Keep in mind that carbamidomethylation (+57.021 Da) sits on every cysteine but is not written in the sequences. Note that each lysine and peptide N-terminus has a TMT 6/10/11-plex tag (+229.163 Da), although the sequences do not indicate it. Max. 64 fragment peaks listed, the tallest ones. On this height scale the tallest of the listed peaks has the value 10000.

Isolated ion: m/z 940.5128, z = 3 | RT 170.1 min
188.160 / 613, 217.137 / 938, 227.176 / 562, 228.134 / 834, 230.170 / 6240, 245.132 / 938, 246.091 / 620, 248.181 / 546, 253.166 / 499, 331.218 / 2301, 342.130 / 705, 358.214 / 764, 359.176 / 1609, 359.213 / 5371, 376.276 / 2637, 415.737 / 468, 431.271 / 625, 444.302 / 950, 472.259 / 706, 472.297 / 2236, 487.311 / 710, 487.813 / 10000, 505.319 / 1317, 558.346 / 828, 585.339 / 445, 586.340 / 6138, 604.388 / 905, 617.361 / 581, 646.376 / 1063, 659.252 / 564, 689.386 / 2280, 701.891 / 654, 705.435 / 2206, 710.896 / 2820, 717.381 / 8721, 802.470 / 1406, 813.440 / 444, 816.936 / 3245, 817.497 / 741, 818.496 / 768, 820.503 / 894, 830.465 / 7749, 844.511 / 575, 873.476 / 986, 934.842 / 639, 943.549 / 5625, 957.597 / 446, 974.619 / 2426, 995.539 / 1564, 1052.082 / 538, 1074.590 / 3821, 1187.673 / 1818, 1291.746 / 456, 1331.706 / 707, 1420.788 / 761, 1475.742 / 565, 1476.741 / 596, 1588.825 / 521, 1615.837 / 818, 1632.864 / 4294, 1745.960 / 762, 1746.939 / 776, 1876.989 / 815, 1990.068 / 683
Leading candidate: ELNMIIMLPDETTDLRTVEK
Chance of being right: 0.99
Alternative assignments: n/a
PTMs: only the fixed ones
Elemental formula: C117[13C]8H213N27[15N]2O39S2
Monoisotopic mass: 2818.5226 Da
Bonds covered: 16 of 19
Protein match: Serpin B6 (SERPINB6, P35237)
Protein positions: 227-246
Protein's organism: Homo sapiens
Precursor neutral mass: 2818.517 Da
Residues the ladder does not order: P9-D10, T12-D14
Ion assignments: 376.276 y1, 505.319 y2, 253.166 y2^2, 604.388 y3, 705.435 y4, 431.271 y5^2, 974.619 y6, 487.813 y6^2, 1291.746 y9, 646.376 y9^2, 1420.788 y10, 710.896 y10^2, 1632.864 y12, 816.936 y12^2, 1745.960 y13, 873.476 y13^2, 1876.989 y14, 1990.068 y15, 995.539 y15^2, 1052.082 y16^2, 359.213 b1, 472.297 b2, 586.340 b3, 717.381 b4, 830.465 b5, 943.549 b6, 1074.590 b7, 1187.673 b8, 487.311 y2-18, 844.511 y5-17, 957.597 y6-17, 701.891 y10-18^2, 1615.837 y12-17, 813.440 b5-17, 331.218 a1, 444.302 a2, 558.346 a3, 689.386 a4, 802.470 a5, 934.842 precursor-17^3, 217.137 internal MI-28, 227.176 internal II, 228.134 internal LN, 245.132 internal MI, 246.091 internal NM, 342.130 internal PDE, 358.214 internal MII, 359.176 internal LNM, 472.259 internal LNMI, 659.252 internal PDETTD, 230.170 cleaved tag

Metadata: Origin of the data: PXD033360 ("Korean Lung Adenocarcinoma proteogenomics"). Derived from Homo sapiens. Experimental condition: material: lung tissue; clinical group: never-smoker lung adenocarcinoma without EGFR or ALK alteration; extract: tryptic peptides, high-pH reversed-phase fraction, global proteome; fraction: 18. Proteins were cut into peptides with trypsin. The instrument in this experiment was Q Exactive; ions were fragmented by HCD.